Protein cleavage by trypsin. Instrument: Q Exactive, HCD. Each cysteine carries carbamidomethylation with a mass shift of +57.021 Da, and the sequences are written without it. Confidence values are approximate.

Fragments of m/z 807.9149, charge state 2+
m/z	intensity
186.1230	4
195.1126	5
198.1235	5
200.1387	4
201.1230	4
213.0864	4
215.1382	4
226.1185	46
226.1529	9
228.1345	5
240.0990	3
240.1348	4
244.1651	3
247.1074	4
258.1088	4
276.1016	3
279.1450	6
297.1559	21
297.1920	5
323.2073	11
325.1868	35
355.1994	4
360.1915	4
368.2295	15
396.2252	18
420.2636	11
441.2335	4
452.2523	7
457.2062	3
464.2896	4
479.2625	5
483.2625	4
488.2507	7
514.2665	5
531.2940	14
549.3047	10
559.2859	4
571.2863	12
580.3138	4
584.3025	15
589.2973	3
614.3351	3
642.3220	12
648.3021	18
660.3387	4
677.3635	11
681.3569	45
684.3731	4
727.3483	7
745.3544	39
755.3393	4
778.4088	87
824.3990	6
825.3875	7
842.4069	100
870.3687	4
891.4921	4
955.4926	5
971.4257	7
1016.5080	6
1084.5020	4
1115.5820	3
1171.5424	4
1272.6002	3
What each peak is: 648.30 is y5, 745.35 is y6, 842.41 is y7, 955.49 is y8, 297.16 is b3, 396.23 is b4, 559.29 is b5, 660.34 is b6, 276.10 is y2-H2O, 584.30 is y5-CH4SO, 681.36 is y6-CH4SO, 727.35 is y6-H2O, 778.41 is y7-CH4SO, 824.40 is y7-H2O, 825.39 is y7-NH3, 891.49 is y8-CH4SO, 279.15 is b3-H2O, 642.32 is b6-H2O, 368.23 is a4, 531.29 is a5, 323.21 is internal-PPK, 325.19 is internal-PQV, 355.20 is internal-PKE, 420.26 is internal-PPPK, 452.25 is internal-PPKE, 488.25 is internal-PQVY, 549.30 is internal-PPPKE, 589.30 is internal-PQVYT, 677.36 is internal-PPPKEQ
Match: APQVYTIPPPKEQM[+15.9949]
Conf.: probable
Runners-up: APQVYTIPPP[+15.9949]KEQM (outside chance)
Positional isomers that this scan does not fully resolve.
Mods: oxidation on M14 | Formula: C73H115N17O22S | Mass error: +1.8 ppm | Backbone bonds with an ion: 7 of 13 | Stretches of unproven order: A1-Q3, P10-M14